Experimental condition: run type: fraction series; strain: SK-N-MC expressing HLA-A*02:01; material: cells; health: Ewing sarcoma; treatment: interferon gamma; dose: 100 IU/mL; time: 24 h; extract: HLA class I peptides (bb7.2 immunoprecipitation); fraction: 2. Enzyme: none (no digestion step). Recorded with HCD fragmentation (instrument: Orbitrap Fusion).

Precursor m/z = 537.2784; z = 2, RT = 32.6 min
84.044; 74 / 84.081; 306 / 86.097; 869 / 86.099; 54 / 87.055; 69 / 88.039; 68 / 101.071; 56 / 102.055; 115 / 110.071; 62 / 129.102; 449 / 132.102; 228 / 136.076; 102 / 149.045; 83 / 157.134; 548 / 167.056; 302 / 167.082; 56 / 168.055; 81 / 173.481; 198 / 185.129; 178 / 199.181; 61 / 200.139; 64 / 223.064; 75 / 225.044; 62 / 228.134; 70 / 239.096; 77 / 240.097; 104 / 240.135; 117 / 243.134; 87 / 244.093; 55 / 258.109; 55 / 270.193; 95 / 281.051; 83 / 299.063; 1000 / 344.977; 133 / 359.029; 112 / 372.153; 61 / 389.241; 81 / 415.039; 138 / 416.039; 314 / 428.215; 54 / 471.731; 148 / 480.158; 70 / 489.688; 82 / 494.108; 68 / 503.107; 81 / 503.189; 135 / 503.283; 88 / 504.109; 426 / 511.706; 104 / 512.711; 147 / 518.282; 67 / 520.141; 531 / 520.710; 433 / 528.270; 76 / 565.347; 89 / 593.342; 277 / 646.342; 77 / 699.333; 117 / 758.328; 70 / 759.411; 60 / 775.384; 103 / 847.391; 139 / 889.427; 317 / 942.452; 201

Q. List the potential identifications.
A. ALNEQEKEL
Confidence in the match: confident, 99%

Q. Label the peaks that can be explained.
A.
84.044 Imm-E-H2O
84.081 Imm-K-NH3
86.097 Imm-L/I
87.055 Imm-N
101.071 Imm-Q
102.055 Imm-E
132.102 y1
157.134 a2
185.129 b2
243.134 y2-H2O
372.153 int(NEQ)
389.241 y3
428.215 b4
471.731 b8++
518.282 y4
528.270 p-H2O++
646.342 y5
775.384 y6
889.427 y7
942.452 b8

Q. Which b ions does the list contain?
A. b2, b4 and b8.

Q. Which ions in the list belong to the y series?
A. y1, y3, y4, y5, y6 and y7.